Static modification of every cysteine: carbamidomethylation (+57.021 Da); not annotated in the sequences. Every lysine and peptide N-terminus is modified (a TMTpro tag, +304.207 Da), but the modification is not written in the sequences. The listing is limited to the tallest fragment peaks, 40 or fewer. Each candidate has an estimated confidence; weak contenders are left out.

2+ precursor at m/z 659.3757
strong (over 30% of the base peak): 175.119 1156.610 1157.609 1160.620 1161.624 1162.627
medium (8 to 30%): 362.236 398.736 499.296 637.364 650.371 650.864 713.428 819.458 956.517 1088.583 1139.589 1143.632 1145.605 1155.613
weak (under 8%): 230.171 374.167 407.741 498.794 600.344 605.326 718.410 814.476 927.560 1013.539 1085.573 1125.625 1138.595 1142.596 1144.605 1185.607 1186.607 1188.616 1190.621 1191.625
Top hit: GHTLTLSER, 0.99
Chemical formula: C50[13C]7H97N15[15N]2O18
Monoisotopic mass: 1316.7373 Da
Explained intensity: 28%
Bond coverage: 7 of 8
Protein's organism: Mus musculus
Neutral mass: 1316.737 Da
Order not fixed by the main ion series: S7-E8
Fragment matches: y1 175.119 | b1 362.236 | y3-NH3 374.167 | b5-H2O²⁺ 398.736 | b5²⁺ 407.741 | b7-H2O²⁺ 498.794 | b2 499.296 | b3 600.344 | y5 605.326 | p-H2O²⁺ 650.371 | p-NH3²⁺ 650.864 | b4 713.428 | y6 718.410 | b5 814.476 | y7 819.458 | b6 927.560 | y8 956.517 | b8-H2O 1125.625 | b8 1143.632

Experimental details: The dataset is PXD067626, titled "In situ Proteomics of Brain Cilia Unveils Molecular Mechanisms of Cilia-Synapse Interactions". The sample was obtained from Mus musculus. Proximity biotinylation with an Arl13b-TurboID knock-in mouse was used to map the proteome of primary cilia in brain and compare it with kidney cilia. Streptavidin-enriched biotinylated proteins from TurboID and control tissues were quantified by multiplexed TMTpro proteomics after high-pH fractionation. Sample details: extract: streptavidin-enriched biotinylated proteins; fraction: fraction 5. The protease here was trypsin. These are HCD spectra.